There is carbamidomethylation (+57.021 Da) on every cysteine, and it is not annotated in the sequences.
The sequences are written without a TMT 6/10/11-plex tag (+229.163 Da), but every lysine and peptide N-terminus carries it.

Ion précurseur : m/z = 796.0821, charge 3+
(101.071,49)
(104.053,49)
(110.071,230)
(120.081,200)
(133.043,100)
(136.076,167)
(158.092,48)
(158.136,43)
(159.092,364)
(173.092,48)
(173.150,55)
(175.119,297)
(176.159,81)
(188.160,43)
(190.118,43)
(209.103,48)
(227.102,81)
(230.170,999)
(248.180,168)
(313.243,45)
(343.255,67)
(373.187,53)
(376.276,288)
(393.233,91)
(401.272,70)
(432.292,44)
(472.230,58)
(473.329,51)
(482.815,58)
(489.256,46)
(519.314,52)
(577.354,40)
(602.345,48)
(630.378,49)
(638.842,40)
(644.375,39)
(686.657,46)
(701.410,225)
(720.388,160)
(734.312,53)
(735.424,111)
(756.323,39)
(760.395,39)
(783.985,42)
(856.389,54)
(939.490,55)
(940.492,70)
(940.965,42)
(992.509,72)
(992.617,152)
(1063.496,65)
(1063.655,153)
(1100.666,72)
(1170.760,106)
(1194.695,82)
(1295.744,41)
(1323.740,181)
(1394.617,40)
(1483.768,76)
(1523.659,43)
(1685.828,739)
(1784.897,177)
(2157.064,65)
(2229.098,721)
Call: YLKEAMECSDVIWQR
ID confidence: 0.99
Cleavages seen: 12 of 14
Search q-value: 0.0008
Protein match: LanC-like protein 2 (LANCL2, Q9NS86)
Order not shown by the fragments: S9-D10, W13-Q14
Annotation:
y1: 175.119
y3: 489.256
y4: 602.345
y5: 701.410
y8: 1063.496
y11: 1394.617
y12: 1523.659
y13++: 940.965
b1: 393.233
b3++: 432.292
b4: 992.617
b5: 1063.655
b6: 1194.695
b7: 1323.740
b8: 1483.768
b10: 1685.828
b11: 1784.897
y1-NH3: 158.092
y3-NH3: 472.230
b12-H2O++: 940.492
a7: 1295.744
imm(Q): 101.071
imm(M): 104.053
imm(C(cam)): 133.043
imm(Y): 136.076
imm(W): 159.092
intact tag: 230.170

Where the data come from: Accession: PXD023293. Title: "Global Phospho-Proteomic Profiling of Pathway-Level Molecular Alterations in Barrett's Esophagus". Organism of origin: Homo sapiens. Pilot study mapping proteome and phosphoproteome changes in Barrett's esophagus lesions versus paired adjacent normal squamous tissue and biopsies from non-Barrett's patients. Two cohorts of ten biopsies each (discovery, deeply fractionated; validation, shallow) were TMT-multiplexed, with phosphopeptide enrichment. Conditions of this sample: material: esophageal biopsy; multiplexed: Barrett's esophagus, paired adjacent normal and non-Barrett's control biopsies. Digestion: trypsin. Analysis was carried out on Q Exactive HF-X. Multiply charged fragments may be listed at their singly charged m/z, since the data were charge-deconvoluted.